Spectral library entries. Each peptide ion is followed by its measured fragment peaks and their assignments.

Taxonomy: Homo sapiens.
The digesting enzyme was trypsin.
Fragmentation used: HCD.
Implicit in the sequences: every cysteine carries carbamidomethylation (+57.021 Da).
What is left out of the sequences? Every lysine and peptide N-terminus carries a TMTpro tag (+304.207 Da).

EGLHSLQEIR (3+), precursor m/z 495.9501
110.071/100% imm. H
112.087/1% imm. R-NH3
115.052/1%
115.087/1%
116.071/1%
156.113/1%
158.092/5% y1-NH3
173.128/3% internal-SL-CO
175.119/17% y1
179.093/2%
201.123/1% internal-SL
225.098/4% internal-HS
242.150/1% internal-LQ
258.108/3% internal-QE
271.176/3% y2-NH3
288.203/22% y2
290.161/1%
329.182/2% internal-SLQ
357.218/6%
371.191/1% internal-LQE
371.216/10% b4++
382.209/1%
391.729/2%
400.734/3%
405.726/7% b5-H2O++
414.731/8% b5++
417.245/3% y3
432.737/4% y7-H2O++
434.259/7% b1
441.743/5% y7++
448.269/3%
458.224/2% internal-SLQE
462.268/2% b6-H2O++
471.273/1% b6++
479.787/1%
489.946/3% p-H2O+++
491.280/29% b2
526.297/1% b7-H2O++
527.292/1% y4-H2O
528.276/3% y4-NH3
535.303/2% b7++
545.303/11% y4
576.369/23% a3
582.311/1%
590.818/1% b8-H2O++
595.284/1%
599.822/1% b8++
603.359/1%
604.363/44% b3
654.347/1%
658.387/17% y5
663.350/1%
727.407/3% y6-H2O
728.396/2% y6-NH3
741.420/1% b4
745.418/48% y6
755.403/3%
864.466/3% y7-H2O
882.477/11% y7
995.557/1% y8
1052.582/4% y9
Certainty: 99%